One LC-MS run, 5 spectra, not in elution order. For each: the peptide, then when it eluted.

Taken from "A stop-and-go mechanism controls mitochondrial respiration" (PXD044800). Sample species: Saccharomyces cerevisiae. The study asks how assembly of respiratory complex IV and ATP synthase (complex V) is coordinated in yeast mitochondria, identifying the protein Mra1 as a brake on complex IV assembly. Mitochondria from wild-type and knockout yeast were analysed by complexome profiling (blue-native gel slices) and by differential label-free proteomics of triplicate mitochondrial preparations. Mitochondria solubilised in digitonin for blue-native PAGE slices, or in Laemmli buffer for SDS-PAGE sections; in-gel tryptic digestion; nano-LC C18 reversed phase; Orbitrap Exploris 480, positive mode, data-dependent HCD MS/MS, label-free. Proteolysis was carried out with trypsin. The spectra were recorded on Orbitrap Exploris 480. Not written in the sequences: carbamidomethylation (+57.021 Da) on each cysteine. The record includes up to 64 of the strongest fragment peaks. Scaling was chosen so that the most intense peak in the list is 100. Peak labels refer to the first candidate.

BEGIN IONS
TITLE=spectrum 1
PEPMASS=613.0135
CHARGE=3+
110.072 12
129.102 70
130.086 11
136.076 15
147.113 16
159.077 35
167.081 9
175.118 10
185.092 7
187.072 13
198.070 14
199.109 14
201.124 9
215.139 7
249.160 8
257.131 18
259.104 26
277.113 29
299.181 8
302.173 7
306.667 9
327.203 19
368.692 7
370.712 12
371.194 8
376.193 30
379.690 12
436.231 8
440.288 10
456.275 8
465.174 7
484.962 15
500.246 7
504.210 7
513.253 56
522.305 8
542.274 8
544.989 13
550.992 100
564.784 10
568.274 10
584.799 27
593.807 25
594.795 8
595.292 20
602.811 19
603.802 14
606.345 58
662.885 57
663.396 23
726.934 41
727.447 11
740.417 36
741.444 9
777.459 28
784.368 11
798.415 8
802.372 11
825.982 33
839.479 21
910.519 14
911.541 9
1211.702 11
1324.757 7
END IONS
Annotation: 110.07 is H immonium; 159.08 is a2; 175.12 is y1; 187.07 is b2; 199.11 is internal-PT; 201.12 is internal-IS; 215.14 is internal-TL; 257.13 is y5^2+; 302.17 is internal-IST; 306.67 is y6^2+; 327.20 is internal-PTK; 370.71 is y7^2+; 376.19 is y4; 440.29 is internal-PTKI; 513.25 is y5; 550.99 is y16^3+; 595.29 is y6-NH3; 606.35 is y12^2+; 662.89 is b13^2+; 726.93 is y14^2+; 740.42 is y7; 777.46 is y15^2+; 825.98 is y16^2+; 839.48 is y8; 910.52 is y9; 1211.70 is y12; 1324.76 is b13
Proposed sequence: DAPTKISTLAVKVHGGSR
Probability correct: 0.99
tR = 66.3 min

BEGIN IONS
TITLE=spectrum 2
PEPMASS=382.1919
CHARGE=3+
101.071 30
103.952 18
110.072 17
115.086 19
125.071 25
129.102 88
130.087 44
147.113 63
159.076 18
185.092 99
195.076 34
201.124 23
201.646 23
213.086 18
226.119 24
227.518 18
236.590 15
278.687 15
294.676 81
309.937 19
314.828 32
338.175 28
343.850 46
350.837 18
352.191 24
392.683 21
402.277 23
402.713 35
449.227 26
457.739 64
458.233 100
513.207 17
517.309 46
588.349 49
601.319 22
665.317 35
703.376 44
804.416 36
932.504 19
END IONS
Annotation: 101.07 is Q immonium; 129.10 is y1-H2O; 130.09 is y1-NH3; 147.11 is y1; 185.09 is a2; 195.08 is b2-H2O; 201.65 is y3^2+; 213.09 is b2; 226.12 is internal-PQ; 294.68 is y5^2+; 343.85 is y9^3+; 352.19 is y6^2+; 402.28 is y3; 402.71 is y7^2+; 457.74 is y8-H2O^2+; 458.23 is y8-NH3^2+; 517.31 is y4; 588.35 is y5; 703.38 is y6; 804.42 is y7
Proposed sequence: DPQTDADRVK
Probability correct: 0.99
tR = 31.7 min

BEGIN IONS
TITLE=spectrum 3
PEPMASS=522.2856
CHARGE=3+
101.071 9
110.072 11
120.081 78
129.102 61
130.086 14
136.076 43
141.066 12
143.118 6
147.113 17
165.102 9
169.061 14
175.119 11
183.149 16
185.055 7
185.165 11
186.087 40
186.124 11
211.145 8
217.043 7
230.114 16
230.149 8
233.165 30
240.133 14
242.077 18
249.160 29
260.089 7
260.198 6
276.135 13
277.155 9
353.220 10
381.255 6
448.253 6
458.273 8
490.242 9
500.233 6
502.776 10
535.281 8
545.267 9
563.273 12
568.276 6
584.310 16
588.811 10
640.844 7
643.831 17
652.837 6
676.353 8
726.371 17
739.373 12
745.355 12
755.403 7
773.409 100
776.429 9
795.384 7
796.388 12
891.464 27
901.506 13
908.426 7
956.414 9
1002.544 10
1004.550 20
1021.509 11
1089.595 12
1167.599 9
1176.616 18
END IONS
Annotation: 129.10 is y1-H2O; 130.09 is y1-NH3; 136.08 is Y immonium; 147.11 is y1; 169.06 is b2-NH3; 186.09 is b2; 260.20 is y2; 502.78 is y8^2+; 584.31 is y9^2+; 640.84 is y10^2+; 776.43 is y6; 891.46 is y7; 1004.55 is y8; 1167.60 is y9
Proposed sequence: ANVLYLDCDKLIK
Probability correct: 0.99
tR = 101.6 min

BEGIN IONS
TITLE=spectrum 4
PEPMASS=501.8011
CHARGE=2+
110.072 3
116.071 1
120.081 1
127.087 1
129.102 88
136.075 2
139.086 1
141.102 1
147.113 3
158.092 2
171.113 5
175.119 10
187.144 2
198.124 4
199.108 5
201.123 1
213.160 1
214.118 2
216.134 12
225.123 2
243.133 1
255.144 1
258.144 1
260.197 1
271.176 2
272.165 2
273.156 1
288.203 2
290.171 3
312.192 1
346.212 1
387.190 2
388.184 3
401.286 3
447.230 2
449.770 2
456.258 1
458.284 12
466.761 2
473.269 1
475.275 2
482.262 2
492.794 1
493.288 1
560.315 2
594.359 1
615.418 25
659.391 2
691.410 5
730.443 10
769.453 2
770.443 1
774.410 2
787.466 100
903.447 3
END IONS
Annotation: 158.09 is y1-NH3; 175.12 is y1; 198.12 is b2-H2O; 199.11 is b2-NH3; 216.13 is b2; 255.14 is b3-H2O; 271.18 is y2-NH3; 273.16 is b3; 288.20 is y2; 387.19 is internal-GDLT; 388.18 is b4; 401.29 is y3; 449.77 is y8-NH3^2+; 458.28 is y8^2+; 492.79 is prec-H2O^2+; 493.29 is prec-NH3^2+; 615.42 is y5; 730.44 is y6; 769.45 is y7-H2O; 770.44 is y7-NH3; 787.47 is y7
Proposed sequence: SKGDLTILR
Probability correct: 0.99
tR = 64.2 min

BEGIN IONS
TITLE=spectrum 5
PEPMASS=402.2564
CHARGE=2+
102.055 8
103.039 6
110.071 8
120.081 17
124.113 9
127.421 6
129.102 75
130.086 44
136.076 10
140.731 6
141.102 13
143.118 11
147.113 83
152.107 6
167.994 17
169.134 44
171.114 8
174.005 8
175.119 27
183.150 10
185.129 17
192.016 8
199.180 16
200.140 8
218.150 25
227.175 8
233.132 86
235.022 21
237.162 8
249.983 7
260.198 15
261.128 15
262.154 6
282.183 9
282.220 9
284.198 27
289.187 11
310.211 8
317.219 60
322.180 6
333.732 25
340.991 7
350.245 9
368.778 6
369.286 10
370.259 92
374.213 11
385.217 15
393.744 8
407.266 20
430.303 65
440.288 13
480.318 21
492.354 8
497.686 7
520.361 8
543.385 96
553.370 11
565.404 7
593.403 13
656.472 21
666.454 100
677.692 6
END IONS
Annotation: 129.10 is y1-H2O; 130.09 is y1-NH3; 147.11 is y1; 233.13 is a2; 260.20 is y2; 261.13 is b2; 284.20 is internal-LLG; 310.21 is b3-CH4SO; 317.22 is y3; 370.26 is prec-CH4SO^2+; 374.21 is b3; 393.74 is prec-NH3^2+; 430.30 is y4; 480.32 is b5-CH4SO; 543.39 is y5; 593.40 is b6-CH4SO; 656.47 is y6
Proposed sequence: M[Oxidation]ILLGLK
Probability correct: 0.99
tR = 90.2 min